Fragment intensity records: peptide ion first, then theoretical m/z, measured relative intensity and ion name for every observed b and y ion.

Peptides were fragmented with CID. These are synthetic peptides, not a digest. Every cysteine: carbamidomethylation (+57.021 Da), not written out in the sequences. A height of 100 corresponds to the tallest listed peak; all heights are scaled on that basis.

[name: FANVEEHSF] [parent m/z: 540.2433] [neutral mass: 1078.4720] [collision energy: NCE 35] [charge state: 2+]
#m/z,rel_int [%],assignment
166.086,2,y1
219.113,29,b2
253.118,5,y2
333.156,28,b3
390.177,12,y3
414.188,3,b7++
431.190,15,y7++
432.224,30,b4
457.704,14,b8++
466.709,5,y8++
519.220,23,y4
561.267,8,b5
648.262,84,y5
690.309,3,b6
747.331,36,y6
827.368,8,b7
861.374,100,y7
914.400,6,b8
932.411,10,y8

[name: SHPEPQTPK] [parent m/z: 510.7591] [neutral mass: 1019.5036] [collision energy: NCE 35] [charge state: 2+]
#m/z,rel_int [%],assignment
225.098,45,b2
226.100,4,b4++
244.166,1,y2
398.714,4,y7++
451.194,2,b4
467.243,2,y8++
570.325,5,y5
699.367,1,y6
777.353,1,b7
796.420,100,y7

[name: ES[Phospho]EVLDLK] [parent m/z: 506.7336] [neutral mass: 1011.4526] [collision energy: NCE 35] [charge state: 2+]
#m/z,rel_int [%],assignment
147.113,4,y1
260.197,65,y2
297.048,2,b2
358.713,1,y6++
375.224,95,y3
426.091,1,b3
442.212,2,y7++
488.308,100,y4
525.159,2,b4
587.376,18,y5
638.243,12,b5
716.419,3,y6
753.270,20,b6
866.354,1,b7
883.417,1,y7

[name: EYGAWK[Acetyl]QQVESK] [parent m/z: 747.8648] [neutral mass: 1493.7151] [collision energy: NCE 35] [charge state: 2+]
#m/z,rel_int [%],assignment
234.145,17,y2
293.113,3,b2
350.135,3,b3
363.187,26,y3
389.182,3,b6++
421.172,7,b4
444.743,2,y7++
453.211,4,b7++
462.256,28,y4
517.241,4,b8++
537.783,42,y8++
566.775,3,b9++
573.301,22,y9++
590.314,45,y5
601.812,47,y10++
607.251,10,b5
631.296,7,b10++
674.812,8,b11++
683.344,18,y11++
718.373,99,y6
777.357,17,b6
888.479,100,y7
905.415,12,b7
1033.474,13,b8
1074.558,69,y8
1132.542,23,b9
1145.595,8,y9
1202.616,25,y10
1261.585,20,b10
1348.617,12,b11
1365.680,15,y11

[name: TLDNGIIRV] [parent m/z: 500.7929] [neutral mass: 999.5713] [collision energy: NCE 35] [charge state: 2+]
#m/z,rel_int [%],assignment
215.139,30,b2
274.187,26,y2
330.166,10,b3
387.271,36,y3
393.727,2,y7++
442.253,54,b8++
444.209,7,b4
450.269,5,y8++
557.377,15,y5
614.314,7,b6
671.420,18,y6
727.398,7,b7
786.447,100,y7
883.500,2,b8

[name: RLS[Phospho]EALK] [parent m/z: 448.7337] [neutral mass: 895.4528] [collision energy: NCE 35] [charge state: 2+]
#m/z,rel_int [%],assignment
147.113,50,y1
230.642,1,y4++
260.197,29,y2
270.192,37,b2
283.620,4,b4++
314.141,4,y5++
319.139,4,b5++
331.234,73,y3
370.683,16,y6++
375.681,7,b6++
437.191,22,b3
460.277,37,y4
566.233,18,b4
627.275,25,y5
637.271,49,b5
740.359,13,y6
750.355,100,b6

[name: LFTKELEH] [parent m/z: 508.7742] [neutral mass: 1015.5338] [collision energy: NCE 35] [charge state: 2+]
#m/z,rel_int [%],assignment
156.077,15,y1
261.160,18,b2
285.119,6,y2
328.174,2,y5++
362.207,7,b3
366.718,3,b6++
378.698,33,y6++
398.203,8,y3
431.239,9,b7++
452.232,39,y7++
490.302,64,b4
527.246,12,y4
619.345,6,b5
655.341,13,y5
732.429,5,b6
756.389,100,y6
861.472,34,b7
903.457,7,y7

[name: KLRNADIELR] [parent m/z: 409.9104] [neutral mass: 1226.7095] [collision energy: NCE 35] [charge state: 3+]
#m/z,rel_int [%],assignment
175.119,4,y1
265.668,3,y4++
288.203,38,y2
292.187,2,b5++
349.701,15,b6++
398.287,30,b3
417.246,20,y3
470.764,21,b8++
493.773,12,y8++
527.306,2,b9++
530.330,25,y4
550.315,100,y9++
645.357,5,y5
698.394,1,b6

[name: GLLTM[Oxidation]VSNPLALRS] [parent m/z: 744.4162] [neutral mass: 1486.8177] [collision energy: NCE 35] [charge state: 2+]
#m/z,rel_int [%],assignment
262.151,22,y2
284.197,3,b3
375.235,28,y3
385.245,5,b4
385.730,1,y7++
446.272,36,y4
532.280,10,b5
552.298,4,y10++
559.356,3,y5
602.821,44,y11++
631.348,33,b6
656.409,100,y6
659.363,18,y12++
691.895,86,b13++
715.905,38,y13++
718.380,16,b7
770.452,37,y7
832.423,34,b8
857.484,84,y8
929.476,2,b9
956.552,38,y9
1042.560,24,b10
1103.588,20,y10
1113.597,27,b11
1204.635,12,y11
1226.681,36,b12

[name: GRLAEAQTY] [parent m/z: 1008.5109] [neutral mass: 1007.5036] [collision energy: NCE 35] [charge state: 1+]
#m/z,rel_int [%],assignment
327.214,4,b3
398.251,15,b4
411.187,4,y3
482.225,8,y4
527.294,100,b5
598.331,17,b6
611.267,3,y5
682.304,5,y6
726.389,31,b7
795.388,4,y7
827.437,37,b8
951.489,4,y8